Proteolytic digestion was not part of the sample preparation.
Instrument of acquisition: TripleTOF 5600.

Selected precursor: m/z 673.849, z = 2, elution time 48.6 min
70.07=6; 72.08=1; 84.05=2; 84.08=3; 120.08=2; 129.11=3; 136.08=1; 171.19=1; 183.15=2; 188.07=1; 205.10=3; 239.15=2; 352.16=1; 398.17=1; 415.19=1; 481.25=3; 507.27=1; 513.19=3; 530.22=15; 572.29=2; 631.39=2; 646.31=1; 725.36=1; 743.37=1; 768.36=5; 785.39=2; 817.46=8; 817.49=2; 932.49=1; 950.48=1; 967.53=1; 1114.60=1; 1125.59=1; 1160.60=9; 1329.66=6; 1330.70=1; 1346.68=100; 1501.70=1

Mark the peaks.
- y1 +W, 205.10
- y2 +F, 352.16
- y6, 817.46
- y7 +D, 932.49
- b3 +REE, 415.19
- b4 +D, 530.22
- b6 +VR, 785.39
- b3-NH3, 398.17
- b4-NH3, 513.19
- b6-NH3, 768.36
- precursor, 1346.68
- imm F, 120.08

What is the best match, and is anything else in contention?
REEDVRPIFW
Assignment confidence: firm

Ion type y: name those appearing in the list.
y1, y2, y6 and y7.

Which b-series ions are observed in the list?
b3, b4 and b6.

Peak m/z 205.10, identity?
m/z 205.10 corresponds to y1, i.e. the last residue (W), charge 1+.

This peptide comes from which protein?
Methylenetetrahydrofolate reductase (NADPH) (MTHFR, P42898), residues 358 to 367.